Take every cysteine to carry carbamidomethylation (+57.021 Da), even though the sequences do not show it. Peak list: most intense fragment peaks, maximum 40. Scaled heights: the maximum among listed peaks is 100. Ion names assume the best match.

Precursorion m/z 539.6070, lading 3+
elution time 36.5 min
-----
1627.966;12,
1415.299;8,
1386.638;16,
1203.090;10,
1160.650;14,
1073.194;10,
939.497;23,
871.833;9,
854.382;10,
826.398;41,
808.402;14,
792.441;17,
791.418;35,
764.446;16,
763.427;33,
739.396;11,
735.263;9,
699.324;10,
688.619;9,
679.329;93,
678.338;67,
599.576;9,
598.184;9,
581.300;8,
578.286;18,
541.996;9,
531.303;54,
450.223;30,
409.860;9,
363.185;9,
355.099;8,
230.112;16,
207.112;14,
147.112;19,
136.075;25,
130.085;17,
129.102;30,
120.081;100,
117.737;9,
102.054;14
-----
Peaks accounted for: y1 +K 147.112; y3 +SE 363.185; y4 +S 450.223; y5 +Q 578.286; y6 +T 679.329; y7 +F 826.398; y8 +I 939.497; b4 531.303; b5 +M[Oxidation] 678.338; b6 +I 791.418; y1-H2O 129.102; y1-NH3 130.085; b2-NH3^2 120.081; a6 763.427; int TQ 230.112; imm(E) 102.054
Top hit: VRQFM[Oxidation]IFTQSSEK (confident)
Precursor mass error: -2.3 ppm
Matched intensity: 69%
Backbone bonds with an ion: 8 of 12
Protein match: DCN1-like protein 1 (DCUN1D1, Q96GG9)
Observed mass: 1615.799 Da

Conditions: The sample analysed here came from Homo sapiens. The digesting enzyme was trypsin. The experiment used HCD for fragmentation.